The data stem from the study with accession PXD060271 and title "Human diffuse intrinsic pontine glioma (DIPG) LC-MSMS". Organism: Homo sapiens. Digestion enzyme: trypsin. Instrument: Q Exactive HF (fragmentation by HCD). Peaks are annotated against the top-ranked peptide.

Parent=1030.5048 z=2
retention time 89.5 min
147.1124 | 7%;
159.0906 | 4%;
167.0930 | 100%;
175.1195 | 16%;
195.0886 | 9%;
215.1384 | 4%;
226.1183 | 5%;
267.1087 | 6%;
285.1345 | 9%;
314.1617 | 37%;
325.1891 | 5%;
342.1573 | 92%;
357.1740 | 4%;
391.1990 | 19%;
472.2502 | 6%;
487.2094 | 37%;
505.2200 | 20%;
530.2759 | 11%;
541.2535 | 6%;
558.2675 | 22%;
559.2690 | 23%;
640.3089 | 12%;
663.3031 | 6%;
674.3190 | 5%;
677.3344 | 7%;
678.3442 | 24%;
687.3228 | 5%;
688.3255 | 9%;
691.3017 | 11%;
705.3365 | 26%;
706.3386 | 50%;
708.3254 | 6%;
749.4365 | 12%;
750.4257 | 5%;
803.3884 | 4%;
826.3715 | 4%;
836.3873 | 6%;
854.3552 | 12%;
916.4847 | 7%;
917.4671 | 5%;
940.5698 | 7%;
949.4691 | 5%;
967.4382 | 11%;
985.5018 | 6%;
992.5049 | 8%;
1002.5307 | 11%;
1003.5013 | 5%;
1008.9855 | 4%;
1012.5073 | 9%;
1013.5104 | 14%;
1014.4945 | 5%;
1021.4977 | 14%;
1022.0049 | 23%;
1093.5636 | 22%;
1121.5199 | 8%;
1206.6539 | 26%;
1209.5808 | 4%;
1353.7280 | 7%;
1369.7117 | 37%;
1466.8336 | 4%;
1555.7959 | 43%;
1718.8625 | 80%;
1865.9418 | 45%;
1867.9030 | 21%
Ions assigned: imm W 159.0906, a1 167.0930, y1 175.1195, internal LT 215.1384, a2 314.1617, b2 342.1573, b3-H2O 487.2094, b3 505.2200, a4 663.3031, b4 691.3017, y6 749.4365, a5 826.3715, b5 854.3552, b6 967.4382, y8 992.5049, prec-H2O++ 1021.4977, prec-NH3++ 1022.0049, y9 1093.5636, y10 1206.6539, y11 1369.7117, y12 1555.7959, y13 1718.8625, y14 1865.9418, b14-H2O 1867.9030
Proposed peptide: H(+57.02)FYWYLTNEGIQYLR
How sure: uncertain
Runners-up: (+57.02)-HFYWYLTNEGIQYLR (outside chance)
Protein match: Small ribosomal subunit protein eS10 (RPS10, P46783)